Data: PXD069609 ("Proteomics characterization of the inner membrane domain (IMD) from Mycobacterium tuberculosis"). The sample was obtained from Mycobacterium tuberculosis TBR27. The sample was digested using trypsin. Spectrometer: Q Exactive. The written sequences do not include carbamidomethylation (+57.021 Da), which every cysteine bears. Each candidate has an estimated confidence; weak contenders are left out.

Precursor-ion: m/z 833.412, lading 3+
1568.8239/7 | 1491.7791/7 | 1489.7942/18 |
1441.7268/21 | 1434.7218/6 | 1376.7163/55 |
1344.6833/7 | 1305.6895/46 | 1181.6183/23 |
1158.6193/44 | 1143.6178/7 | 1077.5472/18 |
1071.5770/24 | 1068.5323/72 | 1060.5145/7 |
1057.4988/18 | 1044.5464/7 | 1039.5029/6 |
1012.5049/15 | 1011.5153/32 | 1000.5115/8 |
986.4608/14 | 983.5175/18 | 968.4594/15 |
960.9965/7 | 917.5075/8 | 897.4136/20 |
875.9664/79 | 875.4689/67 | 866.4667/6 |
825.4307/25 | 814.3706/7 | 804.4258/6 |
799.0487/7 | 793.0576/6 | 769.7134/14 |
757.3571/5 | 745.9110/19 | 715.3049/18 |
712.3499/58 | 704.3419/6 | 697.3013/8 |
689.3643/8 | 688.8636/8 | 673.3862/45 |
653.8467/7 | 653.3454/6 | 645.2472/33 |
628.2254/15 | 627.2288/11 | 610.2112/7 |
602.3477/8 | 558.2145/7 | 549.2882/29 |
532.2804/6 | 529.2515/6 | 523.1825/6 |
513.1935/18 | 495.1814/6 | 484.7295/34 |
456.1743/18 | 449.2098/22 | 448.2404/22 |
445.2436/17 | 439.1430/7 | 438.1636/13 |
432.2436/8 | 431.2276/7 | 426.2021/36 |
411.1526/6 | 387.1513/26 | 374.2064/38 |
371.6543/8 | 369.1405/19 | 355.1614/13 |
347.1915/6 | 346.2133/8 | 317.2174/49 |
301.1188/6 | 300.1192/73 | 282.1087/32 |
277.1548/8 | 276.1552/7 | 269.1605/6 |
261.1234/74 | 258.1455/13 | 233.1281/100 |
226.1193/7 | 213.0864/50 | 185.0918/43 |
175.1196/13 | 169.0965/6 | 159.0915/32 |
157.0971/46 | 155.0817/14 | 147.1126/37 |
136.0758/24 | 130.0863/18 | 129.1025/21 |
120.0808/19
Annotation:
mz,ion
147.1126,y1 +K
276.1552,y2 +E
347.1915,y3 +A
448.2404,y4 +T
549.2882,y5 +T
712.3499,y6 +Y
825.4307,y7 +L
1011.5153,y8 +W
1068.5323,y9 +G
1181.6183,y10 +I
1344.6833,y11 +Y
1441.7268,y12 +P
155.0817,b2 +GP
226.1193,b3 +A
426.2021,b5 +AE
715.3049,b8 +SMA
814.3706,b9 +V
986.4608,b11 +TA
1057.4988,b12 +A
129.1025,y1-H2O
130.0863,y1-NH3
258.1455,y2-H2O
697.3013,b8-H2O
897.4136,b10-H2O
968.4594,b11-H2O
374.2064,PYI internal
431.2276,PYIG internal
445.2436,APYI internal
136.0758,immonium Y
159.0915,immonium W
1012.5049,y8 isotope
Potential peptides:
1) GPAAESMAVTAAPYIGWLYTTAEK: very strong, 99%
Modified residues: none
Molecular formula: C114H172N26O35S
Share of listed intensity explained: 33%
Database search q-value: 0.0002
Protein: Transporter PPE51 (PPE51, P9WHY3)
Residues the ladder does not order: G1-P2, A4-E5, S6-A8, T10-A11